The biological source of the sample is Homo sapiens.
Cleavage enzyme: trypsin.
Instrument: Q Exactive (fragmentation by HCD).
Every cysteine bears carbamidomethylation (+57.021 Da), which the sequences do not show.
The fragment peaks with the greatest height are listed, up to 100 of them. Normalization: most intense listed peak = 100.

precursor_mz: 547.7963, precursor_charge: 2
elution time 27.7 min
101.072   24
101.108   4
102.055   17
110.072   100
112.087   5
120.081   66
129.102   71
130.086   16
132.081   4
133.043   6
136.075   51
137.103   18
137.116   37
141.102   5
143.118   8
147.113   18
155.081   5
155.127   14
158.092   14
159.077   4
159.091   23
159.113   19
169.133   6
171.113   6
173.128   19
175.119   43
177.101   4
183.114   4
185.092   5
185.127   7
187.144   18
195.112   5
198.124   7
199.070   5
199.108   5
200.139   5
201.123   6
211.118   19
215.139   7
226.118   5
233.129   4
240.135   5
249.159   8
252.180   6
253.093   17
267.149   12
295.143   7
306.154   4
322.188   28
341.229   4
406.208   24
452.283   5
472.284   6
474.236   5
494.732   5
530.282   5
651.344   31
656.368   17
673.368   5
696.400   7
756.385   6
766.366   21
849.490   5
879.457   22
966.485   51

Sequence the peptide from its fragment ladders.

The precursor sits at m/z 547.7963 with charge 2+, so the neutral mass is 1093.578 Da.

For the y series, read from the C-terminus and start from water plus a proton (19.018):
y1 175.119: +156.101 = R
y2 322.188: +147.069 = F
y ion 651.344: +329.156 = a gap, not read here
y ion 766.366: +115.022 = a gap consistent with D
y ion 879.457: +113.091 = L/I
y ion 966.485: +87.028 = S
Going from the last y ion to the whole peptide (MH+): 128.10 = K

The steps fix KSL[115.022 Da][329.156 Da]FR, where a mass stands for residues that they leave open. L stands for leucine or isoleucine, which have the same mass.

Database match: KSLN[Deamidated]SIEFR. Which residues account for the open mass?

115.022 = N[Deamidated] (calculated 115.027)
329.156 = SIE (calculated 329.159)
Whole peptide: calculated 1093.577 Da, measured 1093.578.

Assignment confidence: high
Assigned peaks: a(1) at 101.11; imm E at 102.06; imm R-NH3 at 112.09; imm F at 120.08; y(1)-NH3 at 158.09; y(1) at 175.12; b(2)-H2O at 198.12; b(2)-NH3 at 199.11; y(2) at 322.19; y(5) at 651.34; b(7)-NH3 at 756.39; y(6) at 766.37; y(7) at 879.46; y(8) at 966.49